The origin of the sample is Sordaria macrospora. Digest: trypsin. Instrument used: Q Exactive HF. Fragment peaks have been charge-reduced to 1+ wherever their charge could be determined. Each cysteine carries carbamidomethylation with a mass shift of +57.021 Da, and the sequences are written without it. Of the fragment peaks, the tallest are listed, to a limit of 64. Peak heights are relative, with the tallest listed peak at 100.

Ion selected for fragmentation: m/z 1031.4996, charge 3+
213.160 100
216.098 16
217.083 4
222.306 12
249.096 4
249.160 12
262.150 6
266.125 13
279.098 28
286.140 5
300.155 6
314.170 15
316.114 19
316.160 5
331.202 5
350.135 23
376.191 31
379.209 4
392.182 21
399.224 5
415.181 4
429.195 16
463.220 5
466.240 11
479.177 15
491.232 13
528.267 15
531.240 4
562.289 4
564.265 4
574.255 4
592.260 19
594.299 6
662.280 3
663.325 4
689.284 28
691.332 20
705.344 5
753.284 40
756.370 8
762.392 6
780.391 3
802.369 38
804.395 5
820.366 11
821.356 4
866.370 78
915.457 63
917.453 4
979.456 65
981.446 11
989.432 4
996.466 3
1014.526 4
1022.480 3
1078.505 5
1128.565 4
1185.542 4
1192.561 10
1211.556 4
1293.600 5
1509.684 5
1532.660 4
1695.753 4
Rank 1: VLYDAEISQIHQSVTDTNVILS(fo)M(ox)DNSR (85%); or something else (15%)
PTMs: formylation on S22 and oxidation on M23 | Chemical formula: C130H210N36O49S | Bonds covered: 13 of 26 | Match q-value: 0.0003 | From protein: Keratin, type II cytoskeletal 2 epidermal (KRT2, P35908) | Location: 315-341 | Residues the ladder does not order: V1-L2, Y3-A5, I7-Q12, S13-V14, T15-D16, S22-D24, S26-R27
Peak annotations: b2 (213.160) | y7 (866.370) | y8 (979.456) | y8-CH4SO (915.457) | y6 (753.284) | y7-CH4SO (802.369) | y3 (376.191) | YD internal (279.098) | y6-CH4SO (689.284) | YDA internal (350.135) | LYD internal (392.182) | b6 (691.332) | DAE internal (316.114) | DAEI internal (429.195) | SQ internal (216.098) | AEI internal (314.170) | YDAE internal (479.177) | HQ internal (266.125) | SQIH internal (466.240) | y10 (1192.561) | y2 (262.150) | LYDA internal (463.220) | y9 (1078.505) | y13 (1509.684) | y11 (1293.600) | y5-CH4SO (574.255) | y9-CH4SO (1014.526) | TD internal (217.083) | QIH internal (379.209) | y9-NH3^2+ (531.240) | y15 (1695.753) | b5 (562.289) | y10-CH4SO (1128.565)